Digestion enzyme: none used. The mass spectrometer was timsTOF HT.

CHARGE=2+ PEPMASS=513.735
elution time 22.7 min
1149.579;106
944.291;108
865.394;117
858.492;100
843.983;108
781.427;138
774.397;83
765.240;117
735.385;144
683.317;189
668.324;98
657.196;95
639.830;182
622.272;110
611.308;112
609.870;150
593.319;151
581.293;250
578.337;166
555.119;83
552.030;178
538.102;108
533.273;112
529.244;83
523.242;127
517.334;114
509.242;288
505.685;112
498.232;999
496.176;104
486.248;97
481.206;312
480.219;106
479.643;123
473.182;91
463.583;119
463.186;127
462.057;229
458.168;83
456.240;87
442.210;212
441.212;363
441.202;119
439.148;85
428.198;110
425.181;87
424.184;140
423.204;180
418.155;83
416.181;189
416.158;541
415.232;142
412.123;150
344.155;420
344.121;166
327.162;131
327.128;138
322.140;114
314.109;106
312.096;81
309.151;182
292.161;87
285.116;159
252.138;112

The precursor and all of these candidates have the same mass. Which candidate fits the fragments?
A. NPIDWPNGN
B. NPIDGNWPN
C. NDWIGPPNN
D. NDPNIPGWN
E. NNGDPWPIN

Answer: C, NDWIGPPNN. Ion types: b and y; matched: 0 for A, 0 for B, 7 for C, 1 for D and 0 for E.

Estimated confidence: 0.99
Peak assignments:
  344.155 y(3)
  441.212 y(4)
  498.232 y(5)
  611.308 y(6)
  416.158 b(3)
  529.244 b(4)
  683.317 b(6)
  327.128 y(3)-NH3
  423.204 y(4)-H2O
  424.184 y(4)-NH3
  481.206 y(5)-NH3